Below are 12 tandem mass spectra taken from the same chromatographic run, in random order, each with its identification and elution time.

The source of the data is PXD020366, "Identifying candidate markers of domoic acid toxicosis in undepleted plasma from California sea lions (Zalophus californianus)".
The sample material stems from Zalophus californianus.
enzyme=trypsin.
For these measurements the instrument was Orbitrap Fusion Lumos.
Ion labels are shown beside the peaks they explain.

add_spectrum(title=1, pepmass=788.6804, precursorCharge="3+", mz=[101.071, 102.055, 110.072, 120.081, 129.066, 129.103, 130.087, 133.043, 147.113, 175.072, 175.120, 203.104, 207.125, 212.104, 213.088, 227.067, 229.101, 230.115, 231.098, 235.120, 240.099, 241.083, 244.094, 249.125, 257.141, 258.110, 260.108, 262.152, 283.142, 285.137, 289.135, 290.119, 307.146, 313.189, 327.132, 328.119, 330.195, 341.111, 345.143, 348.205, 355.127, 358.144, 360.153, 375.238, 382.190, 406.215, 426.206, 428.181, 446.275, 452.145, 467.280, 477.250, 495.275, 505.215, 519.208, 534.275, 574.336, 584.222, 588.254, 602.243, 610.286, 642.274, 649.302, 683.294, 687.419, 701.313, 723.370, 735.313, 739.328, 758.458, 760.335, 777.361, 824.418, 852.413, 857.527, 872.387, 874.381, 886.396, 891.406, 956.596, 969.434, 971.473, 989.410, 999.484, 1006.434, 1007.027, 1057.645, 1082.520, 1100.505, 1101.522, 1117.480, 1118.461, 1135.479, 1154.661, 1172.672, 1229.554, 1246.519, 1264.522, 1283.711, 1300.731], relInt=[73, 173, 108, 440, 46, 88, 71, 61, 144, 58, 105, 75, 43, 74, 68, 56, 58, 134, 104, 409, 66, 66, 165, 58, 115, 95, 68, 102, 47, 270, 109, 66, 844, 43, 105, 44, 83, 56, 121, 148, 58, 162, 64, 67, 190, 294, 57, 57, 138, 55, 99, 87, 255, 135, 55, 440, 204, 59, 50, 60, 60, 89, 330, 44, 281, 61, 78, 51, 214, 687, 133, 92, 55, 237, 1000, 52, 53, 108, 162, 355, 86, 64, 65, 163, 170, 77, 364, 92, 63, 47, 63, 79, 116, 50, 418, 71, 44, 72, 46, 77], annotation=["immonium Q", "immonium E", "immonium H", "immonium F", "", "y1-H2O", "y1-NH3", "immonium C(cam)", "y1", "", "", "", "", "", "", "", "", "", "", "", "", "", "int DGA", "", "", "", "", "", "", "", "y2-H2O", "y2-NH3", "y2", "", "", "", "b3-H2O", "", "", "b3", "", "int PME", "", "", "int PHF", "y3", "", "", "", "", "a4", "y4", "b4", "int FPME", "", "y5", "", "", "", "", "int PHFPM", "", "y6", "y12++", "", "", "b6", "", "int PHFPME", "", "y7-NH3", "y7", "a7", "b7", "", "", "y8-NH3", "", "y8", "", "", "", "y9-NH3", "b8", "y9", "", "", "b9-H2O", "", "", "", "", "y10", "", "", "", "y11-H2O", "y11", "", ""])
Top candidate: IPHFPMEFTEEDNQDGAVC(+57.02)K
Estimated probability: 0.99
Other contenders: n/a
Retention time: 57.3 min

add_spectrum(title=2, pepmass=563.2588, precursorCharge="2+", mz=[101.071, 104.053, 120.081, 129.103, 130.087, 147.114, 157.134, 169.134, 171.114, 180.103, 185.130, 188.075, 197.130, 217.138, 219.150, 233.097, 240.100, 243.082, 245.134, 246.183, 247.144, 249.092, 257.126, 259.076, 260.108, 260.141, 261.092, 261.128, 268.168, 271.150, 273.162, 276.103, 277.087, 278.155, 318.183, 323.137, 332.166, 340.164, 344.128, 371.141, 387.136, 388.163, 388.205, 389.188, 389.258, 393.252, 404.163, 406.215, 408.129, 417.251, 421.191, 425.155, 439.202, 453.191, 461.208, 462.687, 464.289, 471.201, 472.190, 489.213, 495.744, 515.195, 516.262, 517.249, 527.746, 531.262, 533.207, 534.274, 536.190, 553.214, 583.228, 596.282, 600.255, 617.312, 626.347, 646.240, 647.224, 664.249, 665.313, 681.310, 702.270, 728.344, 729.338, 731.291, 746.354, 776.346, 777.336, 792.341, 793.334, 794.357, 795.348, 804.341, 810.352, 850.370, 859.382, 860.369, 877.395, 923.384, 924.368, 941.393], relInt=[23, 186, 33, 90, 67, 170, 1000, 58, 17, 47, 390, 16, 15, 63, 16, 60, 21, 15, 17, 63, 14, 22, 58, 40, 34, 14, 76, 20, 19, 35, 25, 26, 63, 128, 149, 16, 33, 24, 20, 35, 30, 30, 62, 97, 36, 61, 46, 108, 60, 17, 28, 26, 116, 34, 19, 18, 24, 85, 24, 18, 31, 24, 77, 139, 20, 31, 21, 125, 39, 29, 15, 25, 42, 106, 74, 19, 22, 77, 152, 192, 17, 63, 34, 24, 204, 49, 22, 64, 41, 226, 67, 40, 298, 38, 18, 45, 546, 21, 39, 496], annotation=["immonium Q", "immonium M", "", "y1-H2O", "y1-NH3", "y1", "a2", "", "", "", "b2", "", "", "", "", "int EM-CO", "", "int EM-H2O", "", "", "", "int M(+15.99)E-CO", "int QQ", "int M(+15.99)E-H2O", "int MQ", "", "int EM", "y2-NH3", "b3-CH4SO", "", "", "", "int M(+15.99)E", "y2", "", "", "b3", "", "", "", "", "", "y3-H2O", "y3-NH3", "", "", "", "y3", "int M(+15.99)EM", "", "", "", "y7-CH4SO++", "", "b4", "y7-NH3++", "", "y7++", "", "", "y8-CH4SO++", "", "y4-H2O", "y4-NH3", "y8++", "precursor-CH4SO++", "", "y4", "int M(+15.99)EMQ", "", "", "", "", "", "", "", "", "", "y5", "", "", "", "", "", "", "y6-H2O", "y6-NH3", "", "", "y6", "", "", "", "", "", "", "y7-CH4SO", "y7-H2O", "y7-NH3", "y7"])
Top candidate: ALM(+15.99)EMQQMK
Estimated probability: 0.99
Other contenders: n/a
Retention time: 33.2 min

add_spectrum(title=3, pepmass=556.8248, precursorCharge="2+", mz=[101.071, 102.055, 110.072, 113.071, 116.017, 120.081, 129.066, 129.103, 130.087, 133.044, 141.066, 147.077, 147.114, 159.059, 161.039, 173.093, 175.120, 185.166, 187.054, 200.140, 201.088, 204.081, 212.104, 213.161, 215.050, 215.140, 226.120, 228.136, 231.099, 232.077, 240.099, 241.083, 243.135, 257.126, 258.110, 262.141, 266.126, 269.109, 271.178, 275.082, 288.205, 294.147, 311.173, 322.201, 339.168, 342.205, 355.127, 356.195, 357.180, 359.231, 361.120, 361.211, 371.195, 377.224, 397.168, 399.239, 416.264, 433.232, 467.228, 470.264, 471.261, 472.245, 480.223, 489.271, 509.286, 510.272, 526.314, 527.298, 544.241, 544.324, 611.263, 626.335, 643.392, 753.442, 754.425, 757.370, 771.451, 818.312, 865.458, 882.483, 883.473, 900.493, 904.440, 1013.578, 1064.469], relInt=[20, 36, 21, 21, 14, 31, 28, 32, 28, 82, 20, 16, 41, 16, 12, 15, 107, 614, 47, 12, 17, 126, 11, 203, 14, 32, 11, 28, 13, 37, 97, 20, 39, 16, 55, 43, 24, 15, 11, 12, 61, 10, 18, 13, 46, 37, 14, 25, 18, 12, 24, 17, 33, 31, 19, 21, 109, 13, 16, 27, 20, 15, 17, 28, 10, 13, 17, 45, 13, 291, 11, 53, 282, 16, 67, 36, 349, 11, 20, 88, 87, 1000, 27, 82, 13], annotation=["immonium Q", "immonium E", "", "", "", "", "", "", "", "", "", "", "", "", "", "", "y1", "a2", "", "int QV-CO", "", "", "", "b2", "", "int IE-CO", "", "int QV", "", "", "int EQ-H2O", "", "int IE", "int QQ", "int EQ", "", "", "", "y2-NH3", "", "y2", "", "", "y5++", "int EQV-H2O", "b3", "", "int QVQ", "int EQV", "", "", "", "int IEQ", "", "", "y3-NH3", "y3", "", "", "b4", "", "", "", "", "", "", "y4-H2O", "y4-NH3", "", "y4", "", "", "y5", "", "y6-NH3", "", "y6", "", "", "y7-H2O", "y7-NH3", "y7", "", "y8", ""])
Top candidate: VIEQVQQIR
Estimated probability: 0.99
Other contenders: n/a
Retention time: 35.9 min

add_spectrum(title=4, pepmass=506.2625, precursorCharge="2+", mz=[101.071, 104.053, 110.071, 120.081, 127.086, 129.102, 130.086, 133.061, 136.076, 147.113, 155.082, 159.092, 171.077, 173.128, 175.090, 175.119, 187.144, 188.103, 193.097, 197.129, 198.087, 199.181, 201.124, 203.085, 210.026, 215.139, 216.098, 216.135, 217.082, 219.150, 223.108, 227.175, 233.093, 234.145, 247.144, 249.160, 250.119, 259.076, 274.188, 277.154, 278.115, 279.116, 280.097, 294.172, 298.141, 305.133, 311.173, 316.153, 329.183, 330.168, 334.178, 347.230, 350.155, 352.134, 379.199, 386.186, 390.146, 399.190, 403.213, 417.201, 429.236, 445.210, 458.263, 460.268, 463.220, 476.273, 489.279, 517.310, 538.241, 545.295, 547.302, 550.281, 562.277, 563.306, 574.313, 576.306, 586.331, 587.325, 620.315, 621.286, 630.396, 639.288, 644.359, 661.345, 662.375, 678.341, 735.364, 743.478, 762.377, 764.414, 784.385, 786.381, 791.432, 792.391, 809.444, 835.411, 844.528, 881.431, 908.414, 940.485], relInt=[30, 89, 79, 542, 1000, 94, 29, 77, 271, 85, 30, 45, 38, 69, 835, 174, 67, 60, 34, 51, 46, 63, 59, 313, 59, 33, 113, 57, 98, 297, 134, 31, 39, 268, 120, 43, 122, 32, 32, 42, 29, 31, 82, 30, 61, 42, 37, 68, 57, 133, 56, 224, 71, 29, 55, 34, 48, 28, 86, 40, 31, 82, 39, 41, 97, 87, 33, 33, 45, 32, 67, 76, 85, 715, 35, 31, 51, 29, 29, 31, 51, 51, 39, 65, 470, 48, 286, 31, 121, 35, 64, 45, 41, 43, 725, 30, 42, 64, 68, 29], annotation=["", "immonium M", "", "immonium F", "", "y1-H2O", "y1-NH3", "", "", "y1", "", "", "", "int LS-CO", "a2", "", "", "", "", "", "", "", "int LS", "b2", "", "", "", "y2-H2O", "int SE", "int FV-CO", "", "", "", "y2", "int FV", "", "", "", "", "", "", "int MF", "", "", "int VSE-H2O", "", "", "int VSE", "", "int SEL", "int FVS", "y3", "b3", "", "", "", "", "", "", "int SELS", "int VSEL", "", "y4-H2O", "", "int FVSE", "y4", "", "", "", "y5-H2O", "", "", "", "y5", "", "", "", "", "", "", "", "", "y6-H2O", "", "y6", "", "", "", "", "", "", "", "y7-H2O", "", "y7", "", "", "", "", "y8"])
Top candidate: AMFVSELSK
Estimated probability: 0.99
Other contenders: n/a
Retention time: 46.9 min

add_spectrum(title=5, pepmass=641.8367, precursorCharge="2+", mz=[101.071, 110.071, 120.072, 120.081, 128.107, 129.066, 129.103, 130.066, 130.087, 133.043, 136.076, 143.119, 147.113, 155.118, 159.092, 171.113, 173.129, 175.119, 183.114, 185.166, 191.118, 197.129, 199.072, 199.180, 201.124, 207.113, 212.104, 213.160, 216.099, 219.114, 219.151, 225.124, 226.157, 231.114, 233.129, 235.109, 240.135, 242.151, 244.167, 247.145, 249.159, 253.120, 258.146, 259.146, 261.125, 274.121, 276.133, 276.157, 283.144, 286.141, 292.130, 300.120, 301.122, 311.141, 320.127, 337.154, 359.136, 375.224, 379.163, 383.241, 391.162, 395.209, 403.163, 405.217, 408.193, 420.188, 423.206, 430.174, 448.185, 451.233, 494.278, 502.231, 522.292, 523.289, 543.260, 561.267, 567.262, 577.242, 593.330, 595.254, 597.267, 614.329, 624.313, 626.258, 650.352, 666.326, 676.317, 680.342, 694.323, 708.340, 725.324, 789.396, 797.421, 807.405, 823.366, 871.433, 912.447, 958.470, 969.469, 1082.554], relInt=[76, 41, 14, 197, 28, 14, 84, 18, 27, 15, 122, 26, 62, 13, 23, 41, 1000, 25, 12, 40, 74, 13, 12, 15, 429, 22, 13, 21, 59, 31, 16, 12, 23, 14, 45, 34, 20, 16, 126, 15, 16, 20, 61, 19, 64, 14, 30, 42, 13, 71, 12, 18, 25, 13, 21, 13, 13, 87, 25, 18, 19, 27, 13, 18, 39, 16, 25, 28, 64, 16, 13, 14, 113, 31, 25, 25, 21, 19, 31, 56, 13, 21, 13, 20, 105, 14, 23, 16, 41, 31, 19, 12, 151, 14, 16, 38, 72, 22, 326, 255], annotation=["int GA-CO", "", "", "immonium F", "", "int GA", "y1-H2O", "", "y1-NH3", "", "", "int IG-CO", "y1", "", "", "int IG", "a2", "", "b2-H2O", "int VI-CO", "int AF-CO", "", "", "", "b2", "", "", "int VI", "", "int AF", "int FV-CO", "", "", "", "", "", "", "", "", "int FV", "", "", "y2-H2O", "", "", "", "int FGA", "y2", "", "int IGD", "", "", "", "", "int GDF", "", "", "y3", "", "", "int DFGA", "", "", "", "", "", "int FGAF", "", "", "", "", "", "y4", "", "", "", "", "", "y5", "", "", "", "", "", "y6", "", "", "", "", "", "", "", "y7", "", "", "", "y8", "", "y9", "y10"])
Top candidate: TVIGDFGAFVEK
Estimated probability: 0.99
Other contenders: n/a
Retention time: 73.0 min

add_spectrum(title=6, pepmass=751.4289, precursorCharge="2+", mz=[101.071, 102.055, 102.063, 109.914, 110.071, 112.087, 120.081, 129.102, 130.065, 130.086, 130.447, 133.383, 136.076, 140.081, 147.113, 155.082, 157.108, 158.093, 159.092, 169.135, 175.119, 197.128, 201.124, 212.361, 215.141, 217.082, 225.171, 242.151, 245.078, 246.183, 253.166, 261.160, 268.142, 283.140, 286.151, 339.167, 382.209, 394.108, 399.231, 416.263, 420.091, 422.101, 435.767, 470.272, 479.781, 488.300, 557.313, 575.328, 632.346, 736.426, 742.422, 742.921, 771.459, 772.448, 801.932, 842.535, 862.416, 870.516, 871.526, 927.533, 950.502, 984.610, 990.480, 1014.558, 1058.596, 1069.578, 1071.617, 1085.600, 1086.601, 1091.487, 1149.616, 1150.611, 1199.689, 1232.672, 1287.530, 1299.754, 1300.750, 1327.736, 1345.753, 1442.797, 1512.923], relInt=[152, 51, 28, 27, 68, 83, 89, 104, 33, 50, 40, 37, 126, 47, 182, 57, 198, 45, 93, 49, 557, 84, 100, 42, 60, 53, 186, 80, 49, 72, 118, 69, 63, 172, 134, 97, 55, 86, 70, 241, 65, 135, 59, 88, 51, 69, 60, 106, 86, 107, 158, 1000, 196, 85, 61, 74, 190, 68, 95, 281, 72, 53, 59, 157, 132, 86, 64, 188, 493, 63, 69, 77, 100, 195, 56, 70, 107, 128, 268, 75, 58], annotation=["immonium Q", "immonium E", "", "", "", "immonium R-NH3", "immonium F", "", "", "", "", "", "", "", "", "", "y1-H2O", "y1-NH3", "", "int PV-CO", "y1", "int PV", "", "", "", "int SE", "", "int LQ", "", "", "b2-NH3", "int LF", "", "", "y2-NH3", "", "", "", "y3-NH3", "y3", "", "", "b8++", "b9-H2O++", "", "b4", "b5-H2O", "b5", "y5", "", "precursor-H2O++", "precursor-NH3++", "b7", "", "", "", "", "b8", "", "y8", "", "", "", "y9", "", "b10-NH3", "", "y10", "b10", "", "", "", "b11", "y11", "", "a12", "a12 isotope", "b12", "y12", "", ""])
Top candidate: RLFASPVVSELQR
Estimated probability: 0.99
Other contenders: n/a
Retention time: 49.5 min

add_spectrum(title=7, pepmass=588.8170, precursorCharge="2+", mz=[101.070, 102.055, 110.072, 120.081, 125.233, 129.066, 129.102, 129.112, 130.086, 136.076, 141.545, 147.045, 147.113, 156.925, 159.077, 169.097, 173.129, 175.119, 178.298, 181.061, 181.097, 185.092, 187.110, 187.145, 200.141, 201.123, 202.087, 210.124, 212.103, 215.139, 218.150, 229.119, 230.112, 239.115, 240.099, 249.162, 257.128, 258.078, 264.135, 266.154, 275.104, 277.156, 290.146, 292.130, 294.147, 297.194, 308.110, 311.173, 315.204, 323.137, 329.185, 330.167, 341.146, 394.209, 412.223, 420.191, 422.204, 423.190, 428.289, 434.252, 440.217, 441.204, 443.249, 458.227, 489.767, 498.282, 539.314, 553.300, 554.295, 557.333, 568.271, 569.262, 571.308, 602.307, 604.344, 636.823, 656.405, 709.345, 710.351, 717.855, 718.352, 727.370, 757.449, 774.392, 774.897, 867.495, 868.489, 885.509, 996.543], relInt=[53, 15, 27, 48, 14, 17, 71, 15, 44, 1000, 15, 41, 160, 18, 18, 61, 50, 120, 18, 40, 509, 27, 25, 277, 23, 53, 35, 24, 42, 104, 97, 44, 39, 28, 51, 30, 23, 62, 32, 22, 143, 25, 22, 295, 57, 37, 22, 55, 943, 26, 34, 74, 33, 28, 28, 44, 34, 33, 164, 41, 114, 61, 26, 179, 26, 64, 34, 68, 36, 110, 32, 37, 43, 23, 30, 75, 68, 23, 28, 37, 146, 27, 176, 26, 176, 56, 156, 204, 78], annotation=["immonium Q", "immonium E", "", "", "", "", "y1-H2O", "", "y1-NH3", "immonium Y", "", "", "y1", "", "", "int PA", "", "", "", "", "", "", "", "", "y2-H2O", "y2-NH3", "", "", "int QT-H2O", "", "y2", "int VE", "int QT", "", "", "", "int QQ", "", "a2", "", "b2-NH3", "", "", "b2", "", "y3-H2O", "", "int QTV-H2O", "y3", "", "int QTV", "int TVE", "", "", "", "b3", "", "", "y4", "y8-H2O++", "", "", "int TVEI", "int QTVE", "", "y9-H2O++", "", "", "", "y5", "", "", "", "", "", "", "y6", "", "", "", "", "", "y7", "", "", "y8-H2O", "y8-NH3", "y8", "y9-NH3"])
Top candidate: YQQTVEIPAK
Estimated probability: 0.99
Other contenders: n/a
Retention time: 36.9 min

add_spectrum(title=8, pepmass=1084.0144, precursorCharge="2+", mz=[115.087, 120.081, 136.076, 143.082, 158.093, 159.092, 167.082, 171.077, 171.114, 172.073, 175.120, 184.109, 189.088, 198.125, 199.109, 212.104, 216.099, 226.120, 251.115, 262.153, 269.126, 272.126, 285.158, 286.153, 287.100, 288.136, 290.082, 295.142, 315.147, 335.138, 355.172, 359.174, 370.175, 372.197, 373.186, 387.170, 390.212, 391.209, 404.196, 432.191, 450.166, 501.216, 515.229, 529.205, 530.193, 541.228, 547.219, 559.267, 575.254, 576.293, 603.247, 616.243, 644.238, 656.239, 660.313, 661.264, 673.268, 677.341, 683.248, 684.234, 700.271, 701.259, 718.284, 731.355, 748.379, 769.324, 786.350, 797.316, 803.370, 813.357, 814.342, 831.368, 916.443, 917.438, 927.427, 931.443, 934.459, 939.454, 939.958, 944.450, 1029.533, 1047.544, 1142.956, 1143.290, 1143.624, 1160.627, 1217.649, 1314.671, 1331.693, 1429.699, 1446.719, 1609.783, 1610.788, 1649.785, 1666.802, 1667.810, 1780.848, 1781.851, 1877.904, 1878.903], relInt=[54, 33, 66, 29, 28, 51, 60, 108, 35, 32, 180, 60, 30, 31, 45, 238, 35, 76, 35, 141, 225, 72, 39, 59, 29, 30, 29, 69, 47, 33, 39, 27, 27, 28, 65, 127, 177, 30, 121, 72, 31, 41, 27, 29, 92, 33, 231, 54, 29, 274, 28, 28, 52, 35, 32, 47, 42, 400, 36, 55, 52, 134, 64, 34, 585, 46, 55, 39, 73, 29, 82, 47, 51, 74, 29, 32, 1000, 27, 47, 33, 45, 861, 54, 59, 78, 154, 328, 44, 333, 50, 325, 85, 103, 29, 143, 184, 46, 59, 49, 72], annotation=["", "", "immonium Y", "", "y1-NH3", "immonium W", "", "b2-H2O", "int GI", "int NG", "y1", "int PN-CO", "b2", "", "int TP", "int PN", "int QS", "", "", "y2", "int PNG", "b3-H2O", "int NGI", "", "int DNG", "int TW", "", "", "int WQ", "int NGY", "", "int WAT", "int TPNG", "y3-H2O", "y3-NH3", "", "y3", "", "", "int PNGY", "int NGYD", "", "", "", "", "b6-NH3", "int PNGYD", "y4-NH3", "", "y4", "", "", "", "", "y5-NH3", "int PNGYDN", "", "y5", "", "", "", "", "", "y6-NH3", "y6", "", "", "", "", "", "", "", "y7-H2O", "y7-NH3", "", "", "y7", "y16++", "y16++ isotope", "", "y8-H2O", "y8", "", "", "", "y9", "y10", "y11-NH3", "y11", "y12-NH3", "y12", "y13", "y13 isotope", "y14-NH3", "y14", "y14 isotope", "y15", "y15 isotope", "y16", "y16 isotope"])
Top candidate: TSTPNGYDNGIIWATWQSR
Estimated probability: 0.99
Other contenders: n/a
Retention time: 67.5 min

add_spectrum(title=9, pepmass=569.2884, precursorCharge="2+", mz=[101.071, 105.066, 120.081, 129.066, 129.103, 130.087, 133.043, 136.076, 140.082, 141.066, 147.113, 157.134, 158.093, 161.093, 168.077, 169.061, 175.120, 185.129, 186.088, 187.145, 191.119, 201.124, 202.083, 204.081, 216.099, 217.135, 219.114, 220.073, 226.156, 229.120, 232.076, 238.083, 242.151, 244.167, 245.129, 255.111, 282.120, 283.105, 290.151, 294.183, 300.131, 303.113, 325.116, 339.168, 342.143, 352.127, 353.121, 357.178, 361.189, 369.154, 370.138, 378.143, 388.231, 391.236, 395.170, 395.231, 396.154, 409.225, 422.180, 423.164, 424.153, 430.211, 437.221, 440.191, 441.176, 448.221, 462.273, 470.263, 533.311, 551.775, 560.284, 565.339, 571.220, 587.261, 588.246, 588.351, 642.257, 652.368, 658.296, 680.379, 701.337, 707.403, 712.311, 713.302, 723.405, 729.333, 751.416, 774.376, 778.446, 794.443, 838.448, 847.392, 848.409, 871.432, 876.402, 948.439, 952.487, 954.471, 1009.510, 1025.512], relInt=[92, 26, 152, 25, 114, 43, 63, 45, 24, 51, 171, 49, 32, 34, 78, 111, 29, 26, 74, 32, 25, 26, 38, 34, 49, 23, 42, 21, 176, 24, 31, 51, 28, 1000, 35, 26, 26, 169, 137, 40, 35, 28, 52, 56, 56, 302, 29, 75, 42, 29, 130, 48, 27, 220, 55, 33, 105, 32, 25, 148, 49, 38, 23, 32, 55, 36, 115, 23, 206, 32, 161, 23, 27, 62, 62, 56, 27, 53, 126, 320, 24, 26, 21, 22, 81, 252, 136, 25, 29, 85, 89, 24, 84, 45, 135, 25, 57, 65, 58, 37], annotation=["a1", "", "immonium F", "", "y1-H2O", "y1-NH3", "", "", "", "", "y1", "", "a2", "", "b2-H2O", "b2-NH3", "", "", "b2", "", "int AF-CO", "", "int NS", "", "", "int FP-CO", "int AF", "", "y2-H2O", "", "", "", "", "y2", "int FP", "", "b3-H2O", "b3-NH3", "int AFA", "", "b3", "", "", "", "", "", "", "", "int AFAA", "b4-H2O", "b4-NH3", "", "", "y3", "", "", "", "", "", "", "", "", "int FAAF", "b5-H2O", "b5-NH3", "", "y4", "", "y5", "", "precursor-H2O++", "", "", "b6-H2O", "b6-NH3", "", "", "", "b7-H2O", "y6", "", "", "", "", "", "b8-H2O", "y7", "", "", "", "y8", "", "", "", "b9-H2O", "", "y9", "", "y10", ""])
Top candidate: QGNSAFAAFPK
Estimated probability: 0.99
Other contenders: n/a
Retention time: 44.1 min

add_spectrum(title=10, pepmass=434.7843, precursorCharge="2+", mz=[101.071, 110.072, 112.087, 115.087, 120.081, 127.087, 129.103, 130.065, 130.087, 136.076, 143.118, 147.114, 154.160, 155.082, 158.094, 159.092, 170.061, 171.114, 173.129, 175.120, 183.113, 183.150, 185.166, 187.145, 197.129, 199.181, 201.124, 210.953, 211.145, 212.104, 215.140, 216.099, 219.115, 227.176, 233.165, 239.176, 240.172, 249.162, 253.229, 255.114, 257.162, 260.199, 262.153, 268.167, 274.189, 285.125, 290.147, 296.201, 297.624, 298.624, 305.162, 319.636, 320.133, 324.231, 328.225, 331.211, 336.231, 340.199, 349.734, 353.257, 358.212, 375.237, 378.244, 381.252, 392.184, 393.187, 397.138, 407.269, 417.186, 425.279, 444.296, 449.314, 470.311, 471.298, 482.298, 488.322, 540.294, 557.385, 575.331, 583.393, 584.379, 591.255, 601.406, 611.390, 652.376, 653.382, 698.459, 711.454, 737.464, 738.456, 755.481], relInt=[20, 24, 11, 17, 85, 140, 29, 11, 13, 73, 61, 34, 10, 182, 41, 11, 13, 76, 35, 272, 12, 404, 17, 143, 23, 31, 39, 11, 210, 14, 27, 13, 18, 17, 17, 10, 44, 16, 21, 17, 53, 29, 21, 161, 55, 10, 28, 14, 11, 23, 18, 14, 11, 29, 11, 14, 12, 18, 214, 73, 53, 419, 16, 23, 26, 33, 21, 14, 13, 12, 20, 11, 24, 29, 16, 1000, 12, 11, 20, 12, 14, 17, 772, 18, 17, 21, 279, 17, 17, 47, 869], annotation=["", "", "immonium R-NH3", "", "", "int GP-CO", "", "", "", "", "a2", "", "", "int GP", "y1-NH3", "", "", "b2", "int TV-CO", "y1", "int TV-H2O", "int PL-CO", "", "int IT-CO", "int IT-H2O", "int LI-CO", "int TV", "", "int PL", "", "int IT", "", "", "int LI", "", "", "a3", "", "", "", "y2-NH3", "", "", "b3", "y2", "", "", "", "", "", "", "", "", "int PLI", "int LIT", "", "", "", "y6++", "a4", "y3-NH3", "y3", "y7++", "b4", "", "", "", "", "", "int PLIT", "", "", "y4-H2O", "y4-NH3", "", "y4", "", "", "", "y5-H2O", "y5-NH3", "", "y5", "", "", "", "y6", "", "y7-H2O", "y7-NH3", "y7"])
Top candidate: IGPLITVR
Estimated probability: 0.99
Other contenders: n/a
Retention time: 47.4 min

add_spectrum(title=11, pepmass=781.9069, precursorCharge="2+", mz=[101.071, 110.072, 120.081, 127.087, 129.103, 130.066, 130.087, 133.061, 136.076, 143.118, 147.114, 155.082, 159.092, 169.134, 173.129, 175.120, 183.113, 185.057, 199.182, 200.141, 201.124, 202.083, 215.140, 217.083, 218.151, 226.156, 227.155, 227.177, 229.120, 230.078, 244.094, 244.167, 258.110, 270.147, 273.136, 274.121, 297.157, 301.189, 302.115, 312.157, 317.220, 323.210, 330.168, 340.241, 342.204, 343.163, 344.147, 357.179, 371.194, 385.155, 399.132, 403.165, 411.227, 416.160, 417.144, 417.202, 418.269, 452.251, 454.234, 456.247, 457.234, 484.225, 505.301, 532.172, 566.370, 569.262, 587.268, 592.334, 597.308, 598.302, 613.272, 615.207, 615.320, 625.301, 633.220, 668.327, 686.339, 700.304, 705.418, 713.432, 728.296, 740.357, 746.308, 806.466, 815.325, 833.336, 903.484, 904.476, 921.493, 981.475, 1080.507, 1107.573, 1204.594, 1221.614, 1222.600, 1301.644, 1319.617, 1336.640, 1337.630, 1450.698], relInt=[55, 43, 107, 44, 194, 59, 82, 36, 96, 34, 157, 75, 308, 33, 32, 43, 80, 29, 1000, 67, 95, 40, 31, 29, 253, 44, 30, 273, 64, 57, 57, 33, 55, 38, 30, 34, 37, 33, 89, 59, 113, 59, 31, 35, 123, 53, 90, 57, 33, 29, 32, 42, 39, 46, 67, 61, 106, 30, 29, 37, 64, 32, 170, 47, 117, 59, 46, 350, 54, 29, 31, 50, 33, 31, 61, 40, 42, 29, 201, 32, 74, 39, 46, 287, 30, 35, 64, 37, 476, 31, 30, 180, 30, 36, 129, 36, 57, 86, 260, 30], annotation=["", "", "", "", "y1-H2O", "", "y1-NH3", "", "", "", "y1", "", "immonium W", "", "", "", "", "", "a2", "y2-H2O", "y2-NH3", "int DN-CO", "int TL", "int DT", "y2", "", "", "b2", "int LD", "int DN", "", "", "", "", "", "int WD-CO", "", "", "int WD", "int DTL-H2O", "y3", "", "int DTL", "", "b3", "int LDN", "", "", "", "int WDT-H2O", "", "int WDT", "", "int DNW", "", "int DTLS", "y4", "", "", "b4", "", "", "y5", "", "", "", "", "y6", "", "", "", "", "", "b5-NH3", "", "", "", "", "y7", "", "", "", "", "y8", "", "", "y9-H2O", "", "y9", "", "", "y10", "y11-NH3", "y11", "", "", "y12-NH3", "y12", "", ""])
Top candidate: LLDNWDTLSSTVAK
Estimated probability: 0.99
Other contenders: n/a
Retention time: 65.7 min

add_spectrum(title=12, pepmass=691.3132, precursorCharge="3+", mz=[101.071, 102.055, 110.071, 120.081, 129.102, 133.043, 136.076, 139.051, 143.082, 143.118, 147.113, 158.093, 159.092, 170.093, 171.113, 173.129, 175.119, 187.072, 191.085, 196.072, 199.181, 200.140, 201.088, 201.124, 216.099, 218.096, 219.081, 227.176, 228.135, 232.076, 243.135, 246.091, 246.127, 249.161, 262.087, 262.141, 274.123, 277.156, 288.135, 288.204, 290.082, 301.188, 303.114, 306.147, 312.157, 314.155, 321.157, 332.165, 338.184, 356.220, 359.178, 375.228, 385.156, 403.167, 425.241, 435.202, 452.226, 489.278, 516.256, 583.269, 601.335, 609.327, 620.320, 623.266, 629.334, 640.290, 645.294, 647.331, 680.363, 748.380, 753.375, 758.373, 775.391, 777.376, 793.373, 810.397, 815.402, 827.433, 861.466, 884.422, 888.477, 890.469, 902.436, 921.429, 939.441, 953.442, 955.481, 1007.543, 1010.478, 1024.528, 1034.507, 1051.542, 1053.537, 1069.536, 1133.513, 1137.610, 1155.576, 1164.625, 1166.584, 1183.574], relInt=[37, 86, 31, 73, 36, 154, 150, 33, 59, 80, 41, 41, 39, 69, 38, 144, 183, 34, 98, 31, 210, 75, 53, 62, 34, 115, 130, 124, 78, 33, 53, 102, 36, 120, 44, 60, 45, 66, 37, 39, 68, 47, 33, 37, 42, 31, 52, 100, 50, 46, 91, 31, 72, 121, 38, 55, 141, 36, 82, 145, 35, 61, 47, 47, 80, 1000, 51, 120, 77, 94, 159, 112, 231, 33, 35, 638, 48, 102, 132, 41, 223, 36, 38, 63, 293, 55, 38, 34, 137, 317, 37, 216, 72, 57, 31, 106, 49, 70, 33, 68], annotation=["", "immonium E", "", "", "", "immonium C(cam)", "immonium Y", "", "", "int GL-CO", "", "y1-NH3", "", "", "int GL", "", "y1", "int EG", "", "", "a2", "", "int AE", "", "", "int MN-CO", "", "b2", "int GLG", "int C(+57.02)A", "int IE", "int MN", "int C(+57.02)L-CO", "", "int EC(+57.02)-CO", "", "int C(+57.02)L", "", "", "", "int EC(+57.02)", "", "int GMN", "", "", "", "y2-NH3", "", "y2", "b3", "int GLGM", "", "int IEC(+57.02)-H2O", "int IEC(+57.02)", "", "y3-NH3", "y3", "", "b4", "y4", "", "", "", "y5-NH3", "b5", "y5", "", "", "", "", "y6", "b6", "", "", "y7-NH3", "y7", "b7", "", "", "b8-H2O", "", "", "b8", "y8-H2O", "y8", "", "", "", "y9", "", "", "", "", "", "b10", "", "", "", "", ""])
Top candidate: LIEC(+57.02)LEGSC(+57.02)AEGLGMNYR
Estimated probability: 0.99
Other contenders: n/a
Retention time: 59.5 min